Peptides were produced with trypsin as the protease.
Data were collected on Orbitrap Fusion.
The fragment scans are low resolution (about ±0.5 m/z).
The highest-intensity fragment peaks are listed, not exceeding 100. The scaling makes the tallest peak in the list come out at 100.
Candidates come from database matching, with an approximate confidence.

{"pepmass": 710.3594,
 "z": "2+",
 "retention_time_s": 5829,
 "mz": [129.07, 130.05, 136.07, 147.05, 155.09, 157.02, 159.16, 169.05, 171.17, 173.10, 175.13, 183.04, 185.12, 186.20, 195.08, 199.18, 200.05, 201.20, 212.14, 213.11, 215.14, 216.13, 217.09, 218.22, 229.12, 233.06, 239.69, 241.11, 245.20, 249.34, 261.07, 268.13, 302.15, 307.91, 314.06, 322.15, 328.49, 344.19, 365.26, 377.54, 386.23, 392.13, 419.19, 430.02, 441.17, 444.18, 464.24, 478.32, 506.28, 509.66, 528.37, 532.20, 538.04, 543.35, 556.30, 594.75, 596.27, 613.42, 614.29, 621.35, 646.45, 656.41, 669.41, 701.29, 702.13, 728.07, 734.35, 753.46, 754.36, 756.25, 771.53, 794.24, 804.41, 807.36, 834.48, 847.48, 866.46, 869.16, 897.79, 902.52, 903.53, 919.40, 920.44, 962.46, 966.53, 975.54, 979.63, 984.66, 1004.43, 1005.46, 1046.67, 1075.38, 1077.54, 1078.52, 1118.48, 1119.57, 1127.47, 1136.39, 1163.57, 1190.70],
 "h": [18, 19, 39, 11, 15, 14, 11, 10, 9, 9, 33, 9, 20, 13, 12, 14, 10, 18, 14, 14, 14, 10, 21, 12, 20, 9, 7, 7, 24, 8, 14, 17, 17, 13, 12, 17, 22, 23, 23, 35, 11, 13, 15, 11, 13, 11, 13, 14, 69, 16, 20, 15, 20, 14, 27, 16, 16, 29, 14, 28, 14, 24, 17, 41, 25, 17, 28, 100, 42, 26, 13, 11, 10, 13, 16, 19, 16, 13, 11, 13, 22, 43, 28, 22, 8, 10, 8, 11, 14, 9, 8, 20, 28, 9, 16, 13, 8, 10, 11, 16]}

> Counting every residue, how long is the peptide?
12 amino acid residues.

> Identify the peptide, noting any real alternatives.
QTLDDLLDSPFR [0.99]

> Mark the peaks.
506.28 y4
701.29 precursor-H2O(2+)
175.13 y1
621.35 y5
734.35 y6
1077.54 y9
556.30 b5-NH3
962.46 y8
847.48 y7
322.15 y2
1190.70 y10
419.19 y3
212.14 b2-H2O
646.45 y11(2+)
441.17 b4-NH3
1078.52 y9 M+1

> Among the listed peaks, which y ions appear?
y1, y2, y3, y4, y5, y6, y7, y8, y9, y10 and y11.